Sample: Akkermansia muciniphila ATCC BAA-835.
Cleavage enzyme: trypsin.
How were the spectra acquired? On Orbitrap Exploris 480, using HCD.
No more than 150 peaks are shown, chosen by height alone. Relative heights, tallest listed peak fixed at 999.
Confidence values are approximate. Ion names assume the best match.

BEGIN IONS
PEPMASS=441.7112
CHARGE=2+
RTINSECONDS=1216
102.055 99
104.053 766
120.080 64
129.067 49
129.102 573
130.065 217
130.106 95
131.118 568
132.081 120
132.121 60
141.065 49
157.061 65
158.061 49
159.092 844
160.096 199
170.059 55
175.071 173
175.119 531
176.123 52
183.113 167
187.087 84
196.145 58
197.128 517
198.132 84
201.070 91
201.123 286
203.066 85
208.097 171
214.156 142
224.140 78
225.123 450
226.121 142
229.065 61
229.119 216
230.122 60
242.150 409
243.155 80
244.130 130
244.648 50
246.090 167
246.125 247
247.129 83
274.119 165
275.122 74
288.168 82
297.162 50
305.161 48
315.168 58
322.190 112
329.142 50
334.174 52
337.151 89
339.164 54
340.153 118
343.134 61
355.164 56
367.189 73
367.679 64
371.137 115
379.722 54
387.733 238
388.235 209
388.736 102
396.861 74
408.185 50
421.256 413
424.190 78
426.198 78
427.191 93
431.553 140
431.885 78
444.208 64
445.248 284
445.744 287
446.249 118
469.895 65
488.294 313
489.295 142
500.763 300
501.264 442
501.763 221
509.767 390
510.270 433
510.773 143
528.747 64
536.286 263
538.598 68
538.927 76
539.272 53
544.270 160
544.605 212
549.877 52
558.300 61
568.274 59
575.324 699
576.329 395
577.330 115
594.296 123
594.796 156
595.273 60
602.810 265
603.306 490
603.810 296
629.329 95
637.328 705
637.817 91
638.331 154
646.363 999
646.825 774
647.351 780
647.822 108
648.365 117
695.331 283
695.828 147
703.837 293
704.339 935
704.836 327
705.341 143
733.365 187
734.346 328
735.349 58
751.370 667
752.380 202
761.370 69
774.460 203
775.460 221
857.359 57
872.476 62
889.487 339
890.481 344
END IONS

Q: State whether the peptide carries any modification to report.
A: None.

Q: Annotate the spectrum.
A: 175.12 y1, 322.19 y2, 421.26 y3, 536.29 y4, 637.33 y5, 751.37 y6, 246.09 b2, 305.16 y2-17, 733.37 y6-18, 734.35 y6-17, 367.19 y6-18^2, 367.68 y6-17^2, 229.07 b2-17, 104.05 immonium M, 120.08 immonium F, 176.12 y1+i, 638.33 y5+i, 735.35 y6-17+i, 752.38 y6+i

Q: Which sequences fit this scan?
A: {"MNTDVFR": "confident"}
Probable co-eluting peptide: LQLDSWEDKASGQKR/4 at m/z 440.98, with 242.15 b2, 488.29 y4, 575.32 y5, 646.36 y6, 774.46 y7, 889.49 y8